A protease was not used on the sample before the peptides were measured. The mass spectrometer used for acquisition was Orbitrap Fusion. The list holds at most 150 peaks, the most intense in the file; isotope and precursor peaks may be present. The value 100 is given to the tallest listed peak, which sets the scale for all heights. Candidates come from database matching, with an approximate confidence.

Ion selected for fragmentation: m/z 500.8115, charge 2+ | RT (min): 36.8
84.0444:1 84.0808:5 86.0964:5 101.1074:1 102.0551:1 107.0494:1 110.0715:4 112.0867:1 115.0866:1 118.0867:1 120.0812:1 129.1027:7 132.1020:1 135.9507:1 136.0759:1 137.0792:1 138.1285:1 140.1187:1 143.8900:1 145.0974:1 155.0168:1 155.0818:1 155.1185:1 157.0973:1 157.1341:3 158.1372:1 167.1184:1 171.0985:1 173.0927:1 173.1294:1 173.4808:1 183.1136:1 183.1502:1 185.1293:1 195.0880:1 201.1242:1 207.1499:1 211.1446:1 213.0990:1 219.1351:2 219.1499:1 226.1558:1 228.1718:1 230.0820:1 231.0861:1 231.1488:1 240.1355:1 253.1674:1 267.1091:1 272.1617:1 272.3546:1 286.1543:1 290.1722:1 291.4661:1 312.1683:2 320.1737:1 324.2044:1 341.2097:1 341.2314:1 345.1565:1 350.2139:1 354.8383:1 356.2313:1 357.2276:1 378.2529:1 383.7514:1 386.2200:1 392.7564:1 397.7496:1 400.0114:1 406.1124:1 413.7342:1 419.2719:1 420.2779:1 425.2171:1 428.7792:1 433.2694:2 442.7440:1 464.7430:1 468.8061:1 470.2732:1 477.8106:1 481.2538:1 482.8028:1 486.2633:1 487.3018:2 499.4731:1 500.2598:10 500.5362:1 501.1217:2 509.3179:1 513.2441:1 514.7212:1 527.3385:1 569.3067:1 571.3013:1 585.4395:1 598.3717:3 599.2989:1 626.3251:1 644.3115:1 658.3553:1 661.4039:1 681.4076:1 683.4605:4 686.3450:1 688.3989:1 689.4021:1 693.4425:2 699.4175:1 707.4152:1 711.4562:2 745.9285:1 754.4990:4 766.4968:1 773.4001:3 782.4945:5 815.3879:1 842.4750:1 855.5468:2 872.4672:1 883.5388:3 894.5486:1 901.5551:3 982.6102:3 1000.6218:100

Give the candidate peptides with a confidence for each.
ALREKLATV
Conf.: confident

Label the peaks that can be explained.
ion	m/z
imm. E-18	84.0444
imm. K-17	84.0808
imm. L/I	86.0964
imm. K	101.1074
imm. E	102.0551
imm. R-17	112.0867
y1	118.0867
a2	157.1341
a2 isotope	158.1372
b2-18	167.1184
b2	185.1293
y2-18	201.1242
y2	219.1351
y3-18	272.1617
y3	290.1722
b3-17	324.2044
b3	341.2314
b6^2	356.2313
b8-18^2	433.2694
b4	470.2732
b5	598.3717
a6	683.4605
b6-18	693.4425
b6	711.4562
a7	754.4990
b7	782.4945
a8	855.5468
b8	883.5388
precursor	1000.6218

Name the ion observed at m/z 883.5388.
The m/z 883.5388 peak is b8, meaning the first 8 residues (ALREKLAT), charge 1+.

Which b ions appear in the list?
b2, b3, b4, b5, b6, b7 and b8.

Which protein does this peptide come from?
Zinc finger protein-like 1 (ZFPL1, O95159), residues 117 to 125.